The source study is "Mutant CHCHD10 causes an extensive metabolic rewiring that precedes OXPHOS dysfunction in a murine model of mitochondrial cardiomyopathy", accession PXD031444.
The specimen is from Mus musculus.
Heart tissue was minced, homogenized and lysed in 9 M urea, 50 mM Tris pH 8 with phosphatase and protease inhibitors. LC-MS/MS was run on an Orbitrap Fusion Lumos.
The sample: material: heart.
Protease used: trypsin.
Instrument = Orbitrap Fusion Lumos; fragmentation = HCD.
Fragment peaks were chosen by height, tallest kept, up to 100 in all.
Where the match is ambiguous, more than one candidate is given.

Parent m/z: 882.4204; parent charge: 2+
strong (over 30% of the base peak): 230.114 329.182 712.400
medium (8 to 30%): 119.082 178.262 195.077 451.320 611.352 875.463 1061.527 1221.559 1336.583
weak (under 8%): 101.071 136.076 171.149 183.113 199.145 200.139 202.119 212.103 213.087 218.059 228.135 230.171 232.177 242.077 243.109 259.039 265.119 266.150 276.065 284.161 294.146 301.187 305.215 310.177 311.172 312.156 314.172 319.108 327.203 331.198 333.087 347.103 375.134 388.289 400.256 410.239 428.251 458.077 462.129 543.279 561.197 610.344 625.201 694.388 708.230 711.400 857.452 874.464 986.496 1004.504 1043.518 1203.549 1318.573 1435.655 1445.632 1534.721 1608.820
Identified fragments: [(451.32, "y1"), (611.35, "y2"), (712.40, "y3"), (875.46, "y4"), (1004.50, "y5"), (1061.53, "y6"), (1221.56, "y7"), (1336.58, "y8"), (1435.66, "y9"), (1534.72, "y10"), (230.11, "b2"), (329.18, "b3"), (428.25, "b4"), (543.28, "b5"), (694.39, "y3-H2O"), (857.45, "y4-H2O"), (986.50, "y5-H2O"), (1043.52, "y6-H2O"), (1203.55, "y7-H2O"), (1318.57, "y8-H2O"), (212.10, "b2-H2O"), (213.09, "b2-NH3"), (311.17, "b3-H2O"), (312.16, "b3-NH3"), (410.24, "b4-H2O"), (202.12, "a2"), (301.19, "a3"), (400.26, "a4"), (171.15, "int. VV-CO"), (199.15, "int. VV"), (200.14, "int. QV-CO"), (218.06, "int. C(+57.02)G"), (228.14, "int. QV"), (265.12, "int. YT"), (276.07, "int. DC(+57.02)"), (314.17, "int. VVD"), (327.20, "int. QVV"), (333.09, "int. DC(+57.02)G"), (347.10, "int. C(+57.02)GE"), (375.13, "int. VDC(+57.02)"), (462.13, "int. DC(+57.02)GE"), (101.07, "Q immonium"), (136.08, "Y immonium"), (305.22, "whole tag")]
Possible sequences:
1) TQVVDC(+57.02)GEYTC(+57.02)K(+304.21), probability 0.99
Modifications: carbamidomethylation on C6, carbamidomethylation on C11 and a TMTpro tag on K12
Calculated mass: 1762.8191 Da
Cleavages seen: 10 of 11
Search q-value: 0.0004
Species: Mus musculus
Observed mass: 1762.826 Da
Order not fixed by the main ion series: T1-Q2